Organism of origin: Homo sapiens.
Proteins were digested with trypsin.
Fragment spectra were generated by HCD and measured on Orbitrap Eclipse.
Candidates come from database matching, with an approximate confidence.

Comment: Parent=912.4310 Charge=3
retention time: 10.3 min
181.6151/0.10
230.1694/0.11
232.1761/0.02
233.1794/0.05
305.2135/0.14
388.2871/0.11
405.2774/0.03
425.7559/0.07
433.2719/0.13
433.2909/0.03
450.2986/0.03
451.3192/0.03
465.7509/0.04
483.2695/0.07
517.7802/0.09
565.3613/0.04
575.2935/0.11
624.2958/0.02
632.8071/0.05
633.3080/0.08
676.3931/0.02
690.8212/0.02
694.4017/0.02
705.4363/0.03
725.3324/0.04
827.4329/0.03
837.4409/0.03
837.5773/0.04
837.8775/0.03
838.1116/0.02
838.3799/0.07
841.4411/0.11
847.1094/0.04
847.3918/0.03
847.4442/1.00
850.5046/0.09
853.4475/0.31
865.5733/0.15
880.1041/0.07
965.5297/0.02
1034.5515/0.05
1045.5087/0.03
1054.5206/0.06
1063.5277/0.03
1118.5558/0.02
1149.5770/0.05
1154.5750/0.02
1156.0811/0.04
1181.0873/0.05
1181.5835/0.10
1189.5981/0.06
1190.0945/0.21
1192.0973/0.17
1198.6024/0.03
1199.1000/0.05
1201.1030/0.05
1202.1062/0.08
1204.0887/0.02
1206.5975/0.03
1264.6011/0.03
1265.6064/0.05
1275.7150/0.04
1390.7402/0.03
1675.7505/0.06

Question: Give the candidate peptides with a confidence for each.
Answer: [TMTpro]-QK[TMTpro]PES[Phospho]DDDS[Phospho]DRENK[TMTpro]
Match probability: 99%

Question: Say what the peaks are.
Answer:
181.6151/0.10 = n/a
230.1694/0.11 = n/a
232.1761/0.02 = n/a
233.1794/0.05 = n/a
305.2135/0.14 = whole tag
388.2871/0.11 = n/a
405.2774/0.03 = a1
425.7559/0.07 = y4²⁺
433.2719/0.13 = b1
433.2909/0.03 = b2²⁺
450.2986/0.03 = n/a
451.3192/0.03 = y1
465.7509/0.04 = n/a
483.2695/0.07 = y5²⁺
517.7802/0.09 = y6-H3PO4²⁺
565.3613/0.04 = y2
575.2935/0.11 = y7-H3PO4²⁺
624.2958/0.02 = n/a
632.8071/0.05 = y8-H3PO4²⁺
633.3080/0.08 = y8-H3PO4²⁺ M+1
676.3931/0.02 = y3-H2O
690.8212/0.02 = n/a
694.4017/0.02 = y3
705.4363/0.03 = n/a
725.3324/0.04 = n/a
827.4329/0.03 = n/a
837.4409/0.03 = n/a
837.5773/0.04 = a2
837.8775/0.03 = n/a
838.1116/0.02 = n/a
838.3799/0.07 = n/a
841.4411/0.11 = n/a
847.1094/0.04 = n/a
847.3918/0.03 = n/a
847.4442/1.00 = n/a
850.5046/0.09 = y4
853.4475/0.31 = n/a
865.5733/0.15 = b2
880.1041/0.07 = n/a
965.5297/0.02 = y5
1034.5515/0.05 = y6-H3PO4
1045.5087/0.03 = n/a
1054.5206/0.06 = n/a
1063.5277/0.03 = n/a
1118.5558/0.02 = n/a
1149.5770/0.05 = y7-H3PO4
1154.5750/0.02 = n/a
1156.0811/0.04 = n/a
1181.0873/0.05 = n/a
1181.5835/0.10 = n/a
1189.5981/0.06 = n/a
1190.0945/0.21 = n/a
1192.0973/0.17 = n/a
1198.6024/0.03 = n/a
1199.1000/0.05 = n/a
1201.1030/0.05 = n/a
1202.1062/0.08 = n/a
1204.0887/0.02 = n/a
1206.5975/0.03 = n/a
1264.6011/0.03 = y8-H3PO4
1265.6064/0.05 = n/a
1275.7150/0.04 = b6-H3PO4
1390.7402/0.03 = b7-H3PO4
1675.7505/0.06 = n/a

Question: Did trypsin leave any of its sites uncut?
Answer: 1, namely after R11.

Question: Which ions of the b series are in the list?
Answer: b1 and b2.

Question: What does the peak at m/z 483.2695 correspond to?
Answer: Assignment for m/z 483.2695: y5²⁺, i.e. the last 5 residues (DRENK), charge 2+.

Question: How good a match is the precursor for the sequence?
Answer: Referenced to the computed m/z of 912.4296, the error is +1.5 ppm.